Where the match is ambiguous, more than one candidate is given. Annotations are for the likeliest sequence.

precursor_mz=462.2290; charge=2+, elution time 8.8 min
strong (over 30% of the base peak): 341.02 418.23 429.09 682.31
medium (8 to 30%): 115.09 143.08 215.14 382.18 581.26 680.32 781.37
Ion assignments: y4+ = 418.23, y5+ +M[Dioxidation] = 581.26, y6+ +T = 682.31, y7+ +V = 781.37, b2+ +AA = 143.08, y7-H2O++ = 382.18, a2+ = 115.09
ID: AAVTM[Dioxidation]PSSK (prob. 0.90)
Chemical formula: C37H66N10O15S
Calculated monoisotopic mass: 922.4430 Da
Intensity explained: 58%
Backbone bonds with an ion: 4 of 8
Protein: Small ribosomal subunit protein uS8 (rpsH, P0A7W9)
Taxon: Escherichia coli
Order taken from the database: P6-K9

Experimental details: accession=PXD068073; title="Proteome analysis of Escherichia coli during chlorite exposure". The sample analysed here came from Escherichia coli. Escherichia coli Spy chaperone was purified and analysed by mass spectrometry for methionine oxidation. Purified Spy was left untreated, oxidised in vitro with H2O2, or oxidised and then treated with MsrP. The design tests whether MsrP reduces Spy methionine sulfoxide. The digestion used trypsin. The experiment used Orbitrap Astral as its mass spectrometer.